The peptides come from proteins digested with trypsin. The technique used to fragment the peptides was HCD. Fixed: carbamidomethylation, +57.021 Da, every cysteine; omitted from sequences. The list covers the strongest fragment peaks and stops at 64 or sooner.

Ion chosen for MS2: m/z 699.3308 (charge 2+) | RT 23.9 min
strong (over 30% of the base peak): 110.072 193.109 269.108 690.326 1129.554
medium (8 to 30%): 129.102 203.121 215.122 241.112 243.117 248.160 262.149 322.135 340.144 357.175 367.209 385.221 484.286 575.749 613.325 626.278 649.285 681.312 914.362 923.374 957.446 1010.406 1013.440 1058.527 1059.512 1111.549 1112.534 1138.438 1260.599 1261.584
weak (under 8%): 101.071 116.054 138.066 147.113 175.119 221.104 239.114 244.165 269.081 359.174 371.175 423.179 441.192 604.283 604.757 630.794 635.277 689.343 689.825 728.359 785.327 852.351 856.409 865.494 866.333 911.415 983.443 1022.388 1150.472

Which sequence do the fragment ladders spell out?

The neutral mass of the precursor (m/z 699.3308, 2+) is 1396.647 Da.

y series, reading in from the C-terminus, initial value water plus a proton (19.018):
y1 147.113: +128.095 = K
y2 248.160: +101.047 = T
y3 385.221: +137.061 = H
y4 484.286: +99.065 = V
y5 613.325: +129.039 = E
y6 728.359: +115.034 = D
y7 856.409: +128.050 = Q
y8 957.446: +101.037 = T
Subtracting the last y ion from MH+: 440.21 = a gap that this step does not resolve

Take a proton (1.007) as the start and read the b series from the N-terminus:
b2 269.108: +268.101 = a gap (could be H + M, in either order)
b3 340.144: +71.036 = A
b4 441.192: +101.048 = T
b(n) 785.327: +344.135 = a gap that this step does not resolve
b(n) 914.362: +129.035 = E
b(n) 1013.440: +99.078 = V
The whole peptide (MH+ - H2O) lies 366.20 above the last b ion, matching a gap that this step does not resolve

Combined: [268.101 Da]ATTQDEVHTK. These steps give only the mass of each gap.

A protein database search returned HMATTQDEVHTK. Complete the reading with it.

268.101 = HM (calculated 268.099)
Its calculated mass is 1396.641 Da, and the precursor gives 1396.647.

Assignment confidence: 0.99
Identified fragments:
mz,ion
101.071,imm Q
110.072,imm H
129.102,y1-H2O
147.113,y1
221.104,internal-HT-H2O
239.114,internal-HT
241.112,a2
248.160,y2
269.108,b2
322.135,b3-H2O
340.144,b3
367.209,y3-H2O
385.221,y3
423.179,b4-H2O
441.192,b4
484.286,y4
575.749,b10²⁺
613.325,y5
626.278,b11²⁺
630.794,y11²⁺
690.326,prec-H2O²⁺
728.359,y6
785.327,b7
856.409,y7
914.362,b8
957.446,y8
1013.440,b9
1058.527,y9
1111.549,y10-H2O
1112.534,y10-NH3
1129.554,y10
1150.472,b10
1260.599,y11